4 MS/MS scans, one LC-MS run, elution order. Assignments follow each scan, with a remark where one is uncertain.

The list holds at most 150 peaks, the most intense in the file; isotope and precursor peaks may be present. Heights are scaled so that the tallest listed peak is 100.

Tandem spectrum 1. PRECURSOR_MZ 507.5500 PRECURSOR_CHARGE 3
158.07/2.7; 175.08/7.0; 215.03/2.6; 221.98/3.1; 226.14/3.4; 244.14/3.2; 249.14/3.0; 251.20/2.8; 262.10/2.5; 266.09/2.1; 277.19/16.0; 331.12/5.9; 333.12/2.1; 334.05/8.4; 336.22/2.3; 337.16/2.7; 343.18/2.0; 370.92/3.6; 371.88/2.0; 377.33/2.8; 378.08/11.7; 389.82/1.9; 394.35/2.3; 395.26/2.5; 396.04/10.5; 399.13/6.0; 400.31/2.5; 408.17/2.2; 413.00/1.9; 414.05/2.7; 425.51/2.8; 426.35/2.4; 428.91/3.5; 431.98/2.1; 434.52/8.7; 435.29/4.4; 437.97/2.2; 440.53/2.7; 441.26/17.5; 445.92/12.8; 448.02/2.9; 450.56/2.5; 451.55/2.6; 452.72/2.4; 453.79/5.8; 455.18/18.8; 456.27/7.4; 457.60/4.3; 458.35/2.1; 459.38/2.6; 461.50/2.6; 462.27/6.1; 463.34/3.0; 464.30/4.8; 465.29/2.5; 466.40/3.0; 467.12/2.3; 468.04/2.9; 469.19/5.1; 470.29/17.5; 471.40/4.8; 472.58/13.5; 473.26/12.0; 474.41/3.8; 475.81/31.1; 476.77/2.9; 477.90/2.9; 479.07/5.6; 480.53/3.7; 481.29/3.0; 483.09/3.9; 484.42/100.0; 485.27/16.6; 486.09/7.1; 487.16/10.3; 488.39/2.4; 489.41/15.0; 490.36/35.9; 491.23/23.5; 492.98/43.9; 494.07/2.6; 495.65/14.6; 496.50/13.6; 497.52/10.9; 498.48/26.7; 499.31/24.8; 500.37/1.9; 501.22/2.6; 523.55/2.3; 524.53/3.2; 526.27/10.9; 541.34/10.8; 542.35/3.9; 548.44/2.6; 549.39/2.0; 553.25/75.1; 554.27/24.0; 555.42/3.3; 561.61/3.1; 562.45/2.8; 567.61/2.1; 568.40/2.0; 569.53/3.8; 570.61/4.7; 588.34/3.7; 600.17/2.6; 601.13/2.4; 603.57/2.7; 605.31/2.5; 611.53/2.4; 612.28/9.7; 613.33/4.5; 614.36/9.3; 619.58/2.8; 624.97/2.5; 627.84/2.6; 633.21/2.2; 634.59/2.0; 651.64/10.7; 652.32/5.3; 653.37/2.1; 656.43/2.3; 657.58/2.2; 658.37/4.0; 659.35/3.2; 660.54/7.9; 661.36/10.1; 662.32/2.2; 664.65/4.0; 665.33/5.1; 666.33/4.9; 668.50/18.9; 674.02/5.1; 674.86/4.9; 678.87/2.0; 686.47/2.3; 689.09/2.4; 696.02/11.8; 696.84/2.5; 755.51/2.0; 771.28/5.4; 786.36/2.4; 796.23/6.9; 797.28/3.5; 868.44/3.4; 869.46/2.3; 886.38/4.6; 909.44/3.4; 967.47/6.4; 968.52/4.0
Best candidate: RVDQDELAAASHR + an iron(III) ion in place of three protons (+52.911 Da) (site open) (strong)
Measured neutral mass: 1519.628 Da
Assigned peaks: y_1 175.08 | b_7 2+ 455.18 | y_4 470.29 | y_4 M+1 471.40 | b_8 2+ 490.36 | b_9 2+ 526.27 | y_5 541.34 | y_5 M+1 542.35 | y_6 612.28 | y_6 M+1 613.33 | b_5 614.36 | b_6 796.23 | b_6 M+1 797.28

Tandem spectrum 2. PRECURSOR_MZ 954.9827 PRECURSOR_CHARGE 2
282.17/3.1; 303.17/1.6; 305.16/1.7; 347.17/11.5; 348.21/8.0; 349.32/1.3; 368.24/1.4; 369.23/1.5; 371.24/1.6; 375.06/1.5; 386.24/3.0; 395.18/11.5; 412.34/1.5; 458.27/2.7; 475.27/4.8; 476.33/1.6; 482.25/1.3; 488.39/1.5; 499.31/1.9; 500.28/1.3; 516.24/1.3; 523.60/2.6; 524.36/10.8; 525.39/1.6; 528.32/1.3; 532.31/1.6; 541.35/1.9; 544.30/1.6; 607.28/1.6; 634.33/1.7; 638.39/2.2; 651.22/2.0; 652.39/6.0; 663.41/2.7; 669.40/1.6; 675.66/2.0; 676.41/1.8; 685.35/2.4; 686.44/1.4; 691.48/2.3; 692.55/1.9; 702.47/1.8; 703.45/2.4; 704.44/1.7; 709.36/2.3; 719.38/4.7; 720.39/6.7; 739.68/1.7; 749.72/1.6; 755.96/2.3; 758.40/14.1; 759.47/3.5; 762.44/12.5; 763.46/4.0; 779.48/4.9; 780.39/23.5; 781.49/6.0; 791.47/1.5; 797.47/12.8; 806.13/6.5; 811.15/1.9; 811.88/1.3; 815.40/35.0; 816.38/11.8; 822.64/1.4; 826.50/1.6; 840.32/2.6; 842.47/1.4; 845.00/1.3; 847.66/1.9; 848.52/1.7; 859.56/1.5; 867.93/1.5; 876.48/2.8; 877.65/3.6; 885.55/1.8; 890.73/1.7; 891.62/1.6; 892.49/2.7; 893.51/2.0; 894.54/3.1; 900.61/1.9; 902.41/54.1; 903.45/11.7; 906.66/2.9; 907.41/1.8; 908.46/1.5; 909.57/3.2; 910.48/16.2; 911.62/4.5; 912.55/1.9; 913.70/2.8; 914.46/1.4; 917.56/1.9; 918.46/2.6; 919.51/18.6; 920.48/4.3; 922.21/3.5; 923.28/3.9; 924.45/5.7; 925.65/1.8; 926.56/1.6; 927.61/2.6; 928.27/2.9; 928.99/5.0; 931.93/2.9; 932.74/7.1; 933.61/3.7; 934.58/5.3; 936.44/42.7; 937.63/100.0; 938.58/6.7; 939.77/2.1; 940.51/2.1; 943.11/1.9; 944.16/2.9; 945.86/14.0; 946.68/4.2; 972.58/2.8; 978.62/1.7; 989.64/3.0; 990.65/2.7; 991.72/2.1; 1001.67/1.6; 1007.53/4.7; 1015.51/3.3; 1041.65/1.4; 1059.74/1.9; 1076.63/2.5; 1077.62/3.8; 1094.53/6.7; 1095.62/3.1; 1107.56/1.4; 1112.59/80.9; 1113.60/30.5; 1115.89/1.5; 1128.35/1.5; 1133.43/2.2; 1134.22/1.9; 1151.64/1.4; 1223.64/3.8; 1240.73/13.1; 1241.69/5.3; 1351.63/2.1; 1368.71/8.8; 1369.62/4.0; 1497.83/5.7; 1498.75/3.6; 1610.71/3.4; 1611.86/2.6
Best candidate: none found
Measured neutral mass: 1907.951 Da

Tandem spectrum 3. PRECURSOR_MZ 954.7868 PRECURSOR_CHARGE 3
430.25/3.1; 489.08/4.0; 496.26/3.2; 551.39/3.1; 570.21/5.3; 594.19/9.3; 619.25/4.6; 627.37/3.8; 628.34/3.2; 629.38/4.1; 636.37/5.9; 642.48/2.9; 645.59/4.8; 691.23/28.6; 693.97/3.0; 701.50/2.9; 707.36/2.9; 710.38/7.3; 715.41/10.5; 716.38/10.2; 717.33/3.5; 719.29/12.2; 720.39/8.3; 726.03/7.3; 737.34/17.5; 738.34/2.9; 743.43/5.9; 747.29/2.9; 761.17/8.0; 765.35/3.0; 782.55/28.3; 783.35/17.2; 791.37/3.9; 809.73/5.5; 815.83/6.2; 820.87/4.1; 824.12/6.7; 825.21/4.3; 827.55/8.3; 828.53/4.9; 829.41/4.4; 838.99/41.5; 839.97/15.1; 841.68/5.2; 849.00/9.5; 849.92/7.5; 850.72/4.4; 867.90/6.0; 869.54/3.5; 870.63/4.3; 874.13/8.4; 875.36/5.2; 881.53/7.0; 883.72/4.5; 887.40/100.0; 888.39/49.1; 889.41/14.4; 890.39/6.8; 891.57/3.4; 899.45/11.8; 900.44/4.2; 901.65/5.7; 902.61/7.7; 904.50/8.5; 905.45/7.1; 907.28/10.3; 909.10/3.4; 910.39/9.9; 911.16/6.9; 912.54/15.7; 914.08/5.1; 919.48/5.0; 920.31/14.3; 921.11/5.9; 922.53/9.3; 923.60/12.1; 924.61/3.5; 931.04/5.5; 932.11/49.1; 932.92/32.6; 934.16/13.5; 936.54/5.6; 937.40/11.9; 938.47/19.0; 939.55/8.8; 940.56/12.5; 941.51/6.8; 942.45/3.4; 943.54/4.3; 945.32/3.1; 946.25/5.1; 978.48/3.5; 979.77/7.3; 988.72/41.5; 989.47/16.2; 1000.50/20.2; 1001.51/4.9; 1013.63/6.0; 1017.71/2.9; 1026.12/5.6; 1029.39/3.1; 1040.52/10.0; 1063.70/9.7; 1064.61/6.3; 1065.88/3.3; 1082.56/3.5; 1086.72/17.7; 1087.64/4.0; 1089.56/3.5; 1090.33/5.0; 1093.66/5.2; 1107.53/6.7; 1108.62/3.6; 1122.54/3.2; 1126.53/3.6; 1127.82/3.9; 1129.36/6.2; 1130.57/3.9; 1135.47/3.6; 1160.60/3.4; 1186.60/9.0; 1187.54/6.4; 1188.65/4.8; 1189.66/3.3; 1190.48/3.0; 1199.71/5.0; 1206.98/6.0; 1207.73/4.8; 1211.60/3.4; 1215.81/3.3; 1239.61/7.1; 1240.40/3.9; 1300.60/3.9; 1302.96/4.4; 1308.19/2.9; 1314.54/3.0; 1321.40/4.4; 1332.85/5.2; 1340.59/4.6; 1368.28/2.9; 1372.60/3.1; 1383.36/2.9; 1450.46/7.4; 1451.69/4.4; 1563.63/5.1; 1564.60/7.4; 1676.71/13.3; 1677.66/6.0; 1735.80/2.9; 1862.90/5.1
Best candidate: [Carbamidomethyl]-STGGEFTPGSEVDELIWLPVPDAM[Oxidation]NK (weak); or STGGE[Carbamidomethyl]FTPGSEVDELIWLPVPDAM[Oxidation]NK (very weak)
Localization is not certain.
Measured neutral mass: 2861.339 Da
Assigned peaks under the best match: b_5 489.08 | y_5 594.19 | y_6 691.23 | b_7-H2O 719.29 | b_7 737.34 | b_7 M+1 738.34 | b_15 2+ 782.55 | b_16 2+ 838.99 | y_8 887.40 | y_8 M+1 888.39 | b_17 2+ 932.11 | b_10 978.48 | b_18 2+ 988.72 | y_9 1000.50 | y_9 M+1 1001.51 | y_19 2+ 1063.70 | b_20 2+ 1086.72 | b_11 1107.53 | b_11 M+1 1108.62 | y_10 1186.60 | b_15 1563.63 | b_16 1676.71 | b_16 M+1 1677.66 | b_17 1862.90

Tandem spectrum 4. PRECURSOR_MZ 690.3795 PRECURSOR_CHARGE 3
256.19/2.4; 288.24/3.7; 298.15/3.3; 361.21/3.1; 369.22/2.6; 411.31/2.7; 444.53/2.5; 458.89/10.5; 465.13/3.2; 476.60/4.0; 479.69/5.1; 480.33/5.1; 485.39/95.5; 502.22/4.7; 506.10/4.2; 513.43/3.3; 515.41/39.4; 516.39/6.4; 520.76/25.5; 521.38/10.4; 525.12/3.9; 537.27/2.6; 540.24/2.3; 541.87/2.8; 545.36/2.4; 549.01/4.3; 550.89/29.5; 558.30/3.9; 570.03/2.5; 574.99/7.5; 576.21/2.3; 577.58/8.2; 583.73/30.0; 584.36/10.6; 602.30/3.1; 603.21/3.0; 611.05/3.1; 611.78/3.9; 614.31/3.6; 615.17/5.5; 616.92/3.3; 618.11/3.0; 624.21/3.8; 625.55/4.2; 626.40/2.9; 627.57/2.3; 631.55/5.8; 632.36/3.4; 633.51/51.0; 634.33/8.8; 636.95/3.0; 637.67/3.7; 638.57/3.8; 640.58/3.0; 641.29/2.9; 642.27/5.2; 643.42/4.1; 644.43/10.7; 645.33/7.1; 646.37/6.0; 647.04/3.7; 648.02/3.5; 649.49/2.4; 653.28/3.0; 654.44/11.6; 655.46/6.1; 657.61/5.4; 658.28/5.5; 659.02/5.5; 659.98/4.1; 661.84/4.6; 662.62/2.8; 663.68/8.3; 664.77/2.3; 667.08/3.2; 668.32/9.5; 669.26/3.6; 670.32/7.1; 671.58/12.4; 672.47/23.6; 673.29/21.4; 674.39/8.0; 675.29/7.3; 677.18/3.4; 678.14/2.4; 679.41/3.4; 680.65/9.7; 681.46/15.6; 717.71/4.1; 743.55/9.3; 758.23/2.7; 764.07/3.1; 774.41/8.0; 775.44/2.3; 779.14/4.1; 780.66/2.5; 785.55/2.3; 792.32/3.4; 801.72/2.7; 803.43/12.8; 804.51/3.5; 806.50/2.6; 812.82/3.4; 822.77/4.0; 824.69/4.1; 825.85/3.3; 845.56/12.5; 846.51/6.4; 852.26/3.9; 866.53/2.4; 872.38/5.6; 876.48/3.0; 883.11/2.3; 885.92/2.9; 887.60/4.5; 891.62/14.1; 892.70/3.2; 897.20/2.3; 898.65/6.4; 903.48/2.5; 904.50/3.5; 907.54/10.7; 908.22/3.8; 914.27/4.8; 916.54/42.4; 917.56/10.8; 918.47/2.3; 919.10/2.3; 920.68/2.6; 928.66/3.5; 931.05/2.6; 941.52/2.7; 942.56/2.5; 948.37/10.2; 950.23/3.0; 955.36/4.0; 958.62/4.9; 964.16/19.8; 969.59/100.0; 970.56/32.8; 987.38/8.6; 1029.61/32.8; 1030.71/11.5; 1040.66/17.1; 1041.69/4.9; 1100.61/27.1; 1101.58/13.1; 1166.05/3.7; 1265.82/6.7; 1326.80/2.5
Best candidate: AAIN[Deamidated]GDFILIAPEVQEVIR (strong)
Chemical formula: C94H153N23O29
Intensity explained: 49%
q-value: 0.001
Measured neutral mass: 2068.117 Da
Assigned peaks: b_3 256.19 | y_2 288.24 | b_9 2+ 458.89 | y_8 2+ 485.39 | b_10 2+ 515.41 | y_9 2+ 520.76 | b_11 2+ 550.89 | y_10 2+ 577.58 | y_5 644.43 | y_12-H2O 2+ 681.46 | y_6 743.55 | b_8 803.43 | b_8 M+1 804.51 | b_17 2+ 891.62 | y_16 2+ 907.54 | b_9 916.54 | b_9 M+1 917.56 | b_18 2+ 948.37 | y_17 2+ 964.16 | y_8 969.59 | y_8 M+1 970.56 | b_10 1029.61 | b_10 M+1 1030.71 | y_9 1040.66 | y_9 M+1 1041.69 | b_11 1100.61 | b_11 M+1 1101.58 | b_13 1326.80

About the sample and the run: The biological source of the sample is Mycobacterium tuberculosis variant bovis BCG. Conditions of this sample: strain: BCG; material: membrane vesicles; extract: SDS-PAGE in-gel tryptic digest. The proteins underwent trypsin digestion. Instrument: LTQ Orbitrap Velos Pro. The fragment scans are low resolution (about ±0.5 m/z).